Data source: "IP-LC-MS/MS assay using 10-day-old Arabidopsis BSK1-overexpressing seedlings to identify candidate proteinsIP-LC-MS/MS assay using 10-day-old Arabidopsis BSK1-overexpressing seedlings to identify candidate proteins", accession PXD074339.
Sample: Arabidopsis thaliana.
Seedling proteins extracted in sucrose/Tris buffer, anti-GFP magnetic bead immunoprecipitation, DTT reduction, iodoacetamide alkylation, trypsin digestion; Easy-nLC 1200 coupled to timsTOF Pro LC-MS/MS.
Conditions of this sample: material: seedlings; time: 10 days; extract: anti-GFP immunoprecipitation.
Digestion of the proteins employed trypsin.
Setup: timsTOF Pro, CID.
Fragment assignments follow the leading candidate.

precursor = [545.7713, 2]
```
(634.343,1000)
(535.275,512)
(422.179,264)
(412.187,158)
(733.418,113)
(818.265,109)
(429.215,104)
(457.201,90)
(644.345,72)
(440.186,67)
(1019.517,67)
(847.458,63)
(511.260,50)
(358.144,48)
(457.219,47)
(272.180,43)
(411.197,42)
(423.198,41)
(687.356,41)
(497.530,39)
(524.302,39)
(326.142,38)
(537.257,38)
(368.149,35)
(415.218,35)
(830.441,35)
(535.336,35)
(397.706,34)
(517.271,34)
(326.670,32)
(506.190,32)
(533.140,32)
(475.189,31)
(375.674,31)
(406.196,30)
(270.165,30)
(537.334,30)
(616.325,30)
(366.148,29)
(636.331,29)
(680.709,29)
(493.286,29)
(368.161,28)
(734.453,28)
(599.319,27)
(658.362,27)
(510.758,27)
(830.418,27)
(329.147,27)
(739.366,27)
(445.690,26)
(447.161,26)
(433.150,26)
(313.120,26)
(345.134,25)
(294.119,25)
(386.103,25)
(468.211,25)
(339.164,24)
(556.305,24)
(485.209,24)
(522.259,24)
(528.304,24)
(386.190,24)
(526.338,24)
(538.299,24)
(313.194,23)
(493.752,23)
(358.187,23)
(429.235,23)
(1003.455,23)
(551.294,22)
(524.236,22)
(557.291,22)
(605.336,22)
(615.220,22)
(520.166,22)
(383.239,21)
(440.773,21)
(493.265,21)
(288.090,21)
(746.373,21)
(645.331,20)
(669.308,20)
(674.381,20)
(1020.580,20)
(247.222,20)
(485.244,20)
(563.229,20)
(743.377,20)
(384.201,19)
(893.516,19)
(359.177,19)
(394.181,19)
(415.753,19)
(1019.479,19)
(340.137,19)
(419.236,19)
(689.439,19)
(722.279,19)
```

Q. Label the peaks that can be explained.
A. {"y3": 422.179, "y4": 535.275, "y5": 634.343, "y7": 847.458, "y9": 1019.479, "b5": 457.201, "y5-18": 616.325, "y7-17": 830.418, "y7-18^2+": 415.218, "b5-17": 440.186, "prec-17^2+": 537.257, "internal DNV": 329.147}

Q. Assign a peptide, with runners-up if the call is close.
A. AGDNVVIC[+57.0215]SR
Reliability: 98%

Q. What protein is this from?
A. Chlorophyll(ide) b reductase NOL, chloroplastic (NOL, Q8LEU3), residues 102 to 111 (shared; other genes: 2).

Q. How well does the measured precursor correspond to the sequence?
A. Since the calculated m/z is 545.7691, the error works out to +4.0 ppm.